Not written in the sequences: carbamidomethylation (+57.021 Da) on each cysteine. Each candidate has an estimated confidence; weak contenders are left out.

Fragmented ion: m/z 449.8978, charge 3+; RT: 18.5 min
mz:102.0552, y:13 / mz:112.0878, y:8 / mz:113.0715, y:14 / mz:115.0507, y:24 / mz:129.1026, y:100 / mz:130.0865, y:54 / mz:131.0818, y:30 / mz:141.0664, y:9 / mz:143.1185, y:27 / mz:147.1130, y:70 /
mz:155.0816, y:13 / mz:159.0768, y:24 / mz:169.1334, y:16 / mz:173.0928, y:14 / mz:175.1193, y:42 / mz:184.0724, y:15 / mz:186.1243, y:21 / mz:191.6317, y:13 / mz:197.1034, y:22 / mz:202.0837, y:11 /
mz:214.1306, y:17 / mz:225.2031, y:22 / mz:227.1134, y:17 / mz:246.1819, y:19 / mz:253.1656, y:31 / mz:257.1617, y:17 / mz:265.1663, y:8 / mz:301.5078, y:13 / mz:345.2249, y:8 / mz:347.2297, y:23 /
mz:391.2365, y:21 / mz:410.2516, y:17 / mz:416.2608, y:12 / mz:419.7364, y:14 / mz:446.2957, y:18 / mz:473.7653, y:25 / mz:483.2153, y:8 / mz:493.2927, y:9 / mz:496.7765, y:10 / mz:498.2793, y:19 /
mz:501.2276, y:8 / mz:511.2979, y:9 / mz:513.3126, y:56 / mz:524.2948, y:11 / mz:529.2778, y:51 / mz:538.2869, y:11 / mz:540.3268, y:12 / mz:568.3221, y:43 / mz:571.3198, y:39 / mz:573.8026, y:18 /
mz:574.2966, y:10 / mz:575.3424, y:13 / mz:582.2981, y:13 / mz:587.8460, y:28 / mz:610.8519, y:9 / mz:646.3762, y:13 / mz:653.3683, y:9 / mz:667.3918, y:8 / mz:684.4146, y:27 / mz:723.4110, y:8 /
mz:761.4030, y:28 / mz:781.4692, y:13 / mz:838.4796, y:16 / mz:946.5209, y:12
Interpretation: GGSAEGKDAEVTVK
Chance of being right: 99%
Formula: C55H94N16O23
Calculated monoisotopic mass: 1346.6678 Da
Cleavages seen: 11 of 13
From protein: Trigger factor (tig, A0ABY6I559)
Residues the ladder does not order: G6-K7
Peak assignments: y1 +K 147.1130, y2 +V 246.1819, y3 +T 347.2297, y4 +V 446.2957, y5 +E 575.3424, y6 +A 646.3762, y7 +D 761.4030, y9 +GK 946.5209, y9 2+ 473.7653, y10 2+ +E 538.2869, y11 2+ +A 573.8026, b2 +GG 115.0507, b3 +S 202.0837, b11 2+ 501.2276, y1-H2O 129.1026, y1-NH3 130.0865, y10-H2O 2+ 529.2778, b3-H2O 184.0724, imm E 102.0552

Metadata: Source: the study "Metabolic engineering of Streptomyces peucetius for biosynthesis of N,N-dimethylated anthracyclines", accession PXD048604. Species of origin: Streptomyces peucetius subsp. caesius. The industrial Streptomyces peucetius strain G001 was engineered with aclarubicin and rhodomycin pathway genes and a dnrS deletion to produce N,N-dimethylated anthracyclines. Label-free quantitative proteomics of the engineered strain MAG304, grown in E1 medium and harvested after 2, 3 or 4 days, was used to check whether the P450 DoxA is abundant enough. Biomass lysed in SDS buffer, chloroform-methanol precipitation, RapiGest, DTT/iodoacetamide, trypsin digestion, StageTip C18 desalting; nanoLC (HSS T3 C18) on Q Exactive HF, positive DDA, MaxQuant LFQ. Protein cleavage by trypsin. Which instrument and fragmentation? Q Exactive HF and HCD.